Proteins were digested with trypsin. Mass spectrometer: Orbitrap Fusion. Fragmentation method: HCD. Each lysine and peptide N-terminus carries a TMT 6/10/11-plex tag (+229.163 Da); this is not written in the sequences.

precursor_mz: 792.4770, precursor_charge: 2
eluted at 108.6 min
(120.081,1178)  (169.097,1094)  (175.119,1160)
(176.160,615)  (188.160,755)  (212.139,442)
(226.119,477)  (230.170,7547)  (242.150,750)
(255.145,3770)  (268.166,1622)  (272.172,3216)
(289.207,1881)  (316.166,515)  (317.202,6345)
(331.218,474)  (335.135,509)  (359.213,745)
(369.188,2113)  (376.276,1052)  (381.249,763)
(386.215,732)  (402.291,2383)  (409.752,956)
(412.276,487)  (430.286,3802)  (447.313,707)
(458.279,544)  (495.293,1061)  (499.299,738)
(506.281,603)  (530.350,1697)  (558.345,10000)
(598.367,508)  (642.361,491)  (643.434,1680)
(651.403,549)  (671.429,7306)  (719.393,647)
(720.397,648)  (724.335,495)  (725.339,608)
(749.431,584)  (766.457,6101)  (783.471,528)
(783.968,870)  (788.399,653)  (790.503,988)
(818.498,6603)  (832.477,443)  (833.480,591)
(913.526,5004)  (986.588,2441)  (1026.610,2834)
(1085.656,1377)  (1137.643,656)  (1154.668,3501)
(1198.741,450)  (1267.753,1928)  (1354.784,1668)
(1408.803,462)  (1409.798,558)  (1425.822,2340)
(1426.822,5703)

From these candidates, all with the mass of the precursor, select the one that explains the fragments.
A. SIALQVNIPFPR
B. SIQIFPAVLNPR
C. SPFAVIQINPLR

Result: B, SIQIFPAVLNPR. b and y ions matched to peaks: 6 for A, 18 for B and 5 for C.

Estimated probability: 99%
Peak identities: 120.081: imm F | 169.097: PA internal | 175.119: y1 | 230.170: cleaved tag | 242.150: IQ internal | 255.145: y2-NH3 | 268.166: PAV internal | 272.172: y2 | 289.207: a1 | 316.166: FPA internal | 317.202: b1 | 369.188: y3-NH3 | 381.249: PAVL internal | 386.215: y3 | 402.291: a2 | 412.276: b2-H2O | 430.286: b2 | 495.293: PAVLN internal | 499.299: y4 | 530.350: a3 | 558.345: b3 | 598.367: y5 | 643.434: a4 | 671.429: b4 | 749.431: y7-NH3 | 766.457: y7 | 783.471: p-H2O²⁺ | 783.968: p-NH3²⁺ | 790.503: a5 | 818.498: b5 | 913.526: y8 | 986.588: b7 | 1026.610: y9 | 1085.656: b8 | 1137.643: y10-NH3 | 1154.668: y10 | 1198.741: b9 | 1267.753: y11